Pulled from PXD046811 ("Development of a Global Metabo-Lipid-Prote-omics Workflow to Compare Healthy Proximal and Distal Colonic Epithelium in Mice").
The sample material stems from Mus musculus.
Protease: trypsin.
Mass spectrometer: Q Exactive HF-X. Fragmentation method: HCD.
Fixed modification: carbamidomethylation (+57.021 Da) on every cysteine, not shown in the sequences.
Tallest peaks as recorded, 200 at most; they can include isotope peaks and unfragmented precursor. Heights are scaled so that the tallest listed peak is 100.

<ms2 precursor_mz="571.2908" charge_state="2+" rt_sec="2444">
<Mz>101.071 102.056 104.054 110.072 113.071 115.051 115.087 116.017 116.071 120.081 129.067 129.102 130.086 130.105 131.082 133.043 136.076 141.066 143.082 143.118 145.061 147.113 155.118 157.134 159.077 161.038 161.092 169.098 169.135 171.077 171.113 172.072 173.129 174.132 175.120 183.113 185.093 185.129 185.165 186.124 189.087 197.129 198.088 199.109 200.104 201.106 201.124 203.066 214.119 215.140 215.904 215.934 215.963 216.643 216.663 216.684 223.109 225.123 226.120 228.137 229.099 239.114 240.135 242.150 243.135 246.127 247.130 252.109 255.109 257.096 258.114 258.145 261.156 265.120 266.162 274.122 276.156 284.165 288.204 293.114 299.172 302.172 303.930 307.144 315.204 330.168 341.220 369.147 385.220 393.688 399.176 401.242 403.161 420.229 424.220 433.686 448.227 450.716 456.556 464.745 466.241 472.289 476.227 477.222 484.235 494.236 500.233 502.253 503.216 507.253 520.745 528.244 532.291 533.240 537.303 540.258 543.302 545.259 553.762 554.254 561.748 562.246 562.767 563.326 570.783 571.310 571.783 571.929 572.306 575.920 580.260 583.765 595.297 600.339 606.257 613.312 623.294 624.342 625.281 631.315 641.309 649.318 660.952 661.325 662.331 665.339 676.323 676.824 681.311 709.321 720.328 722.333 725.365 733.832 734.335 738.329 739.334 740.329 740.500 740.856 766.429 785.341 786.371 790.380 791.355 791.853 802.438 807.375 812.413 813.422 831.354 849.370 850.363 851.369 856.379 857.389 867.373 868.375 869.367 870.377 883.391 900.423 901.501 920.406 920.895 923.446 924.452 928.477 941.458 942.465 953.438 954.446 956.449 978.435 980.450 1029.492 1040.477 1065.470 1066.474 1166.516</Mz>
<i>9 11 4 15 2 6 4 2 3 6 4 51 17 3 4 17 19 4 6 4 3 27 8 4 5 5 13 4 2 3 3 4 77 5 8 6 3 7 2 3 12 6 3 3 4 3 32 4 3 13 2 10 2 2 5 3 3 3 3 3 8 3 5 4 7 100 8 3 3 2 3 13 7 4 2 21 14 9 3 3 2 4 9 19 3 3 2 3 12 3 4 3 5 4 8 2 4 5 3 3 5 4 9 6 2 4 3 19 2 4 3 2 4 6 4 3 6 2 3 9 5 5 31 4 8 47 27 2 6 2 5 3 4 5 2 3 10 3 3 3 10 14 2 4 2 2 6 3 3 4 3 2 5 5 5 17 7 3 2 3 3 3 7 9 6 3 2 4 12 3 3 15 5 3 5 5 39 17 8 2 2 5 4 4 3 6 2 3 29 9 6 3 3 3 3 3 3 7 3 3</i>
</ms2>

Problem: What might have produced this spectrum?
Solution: TVESTSLYNK 0.99

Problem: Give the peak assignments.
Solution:
| m/z | ion |
|---|---|
| 147.11 | y1 +K |
| 261.16 | y2 +N |
| 424.22 | y3 +Y |
| 537.30 | y4 +L |
| 624.34 | y5 +S |
| 812.41 | y7 +ST |
| 941.46 | y8 +E |
| 201.12 | b2 +TV |
| 330.17 | b3 +E |
| 129.10 | y1-H2O |
| 130.09 | y1-NH3 |
| 923.45 | y8-H2O |
| 183.11 | b2-H2O |
| 500.23 | b5-H2O |
| 978.44 | b9-NH3 |
| 173.13 | a2 |
| 302.17 | a3 |
| 102.06 | imm E |
| 136.08 | imm Y |
| 130.11 | y1-H2O isotope |
| 174.13 | a2 isotope |
| 813.42 | y7 isotope |
| 924.45 | y8-H2O isotope |
| 942.47 | y8 isotope |

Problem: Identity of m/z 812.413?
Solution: At m/z 812.413: y7, corresponding to the last 7 residues (STSLYNK), charge 1+.

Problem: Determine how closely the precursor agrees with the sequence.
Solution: Against the calculated m/z of 571.2904, the error is +0.7 ppm.